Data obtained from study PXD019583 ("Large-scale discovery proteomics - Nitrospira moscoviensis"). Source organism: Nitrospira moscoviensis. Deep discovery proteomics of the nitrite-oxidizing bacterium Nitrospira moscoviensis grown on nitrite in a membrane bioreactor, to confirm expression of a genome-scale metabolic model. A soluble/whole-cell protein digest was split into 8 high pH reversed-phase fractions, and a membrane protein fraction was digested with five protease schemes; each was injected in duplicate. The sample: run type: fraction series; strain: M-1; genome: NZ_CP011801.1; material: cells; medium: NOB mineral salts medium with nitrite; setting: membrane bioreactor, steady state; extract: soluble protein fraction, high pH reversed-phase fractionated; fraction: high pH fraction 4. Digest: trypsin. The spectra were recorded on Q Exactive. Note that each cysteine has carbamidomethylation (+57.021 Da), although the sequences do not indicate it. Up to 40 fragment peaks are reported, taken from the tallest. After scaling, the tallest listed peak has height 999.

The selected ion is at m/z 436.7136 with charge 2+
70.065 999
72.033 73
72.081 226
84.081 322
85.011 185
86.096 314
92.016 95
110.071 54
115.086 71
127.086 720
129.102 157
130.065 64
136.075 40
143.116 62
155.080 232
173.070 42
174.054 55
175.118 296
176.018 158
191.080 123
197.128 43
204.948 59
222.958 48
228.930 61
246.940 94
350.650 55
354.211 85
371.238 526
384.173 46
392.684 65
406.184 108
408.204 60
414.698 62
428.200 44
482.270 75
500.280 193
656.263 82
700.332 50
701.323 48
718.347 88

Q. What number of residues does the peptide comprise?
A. Length: 7 residues.

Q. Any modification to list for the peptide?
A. Yes. To be listed: dioxidation on W3.

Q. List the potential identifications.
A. GPW(+31.99)EPVR (prob. 90%)

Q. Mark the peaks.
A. 70.065 [Imm-P], 72.081 [Imm-V], 127.086 [a2], 155.080 [b2], 175.118 [y1], 197.128 [internal-PV], 354.211 [y3-17], 371.238 [y3], 408.204 [y6^2+], 428.200 [precursor-17^2+], 482.270 [y4-18], 500.280 [y4], 700.332 [y5-18], 701.323 [y5-17], 718.347 [y5]

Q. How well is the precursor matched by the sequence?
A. Theory gives m/z 436.7167; the error is then -7.1 ppm.

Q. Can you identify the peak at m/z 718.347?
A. m/z 718.347 represents y5, namely the last 5 residues (WEPVR), charge 1+.

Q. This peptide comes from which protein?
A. Putative Nitrite oxidoreductase, alpha subunit (NITMOv2_4033, A0A0K2GIJ5), residues 1114 to 1120 (other genes whose proteins hold it: 4).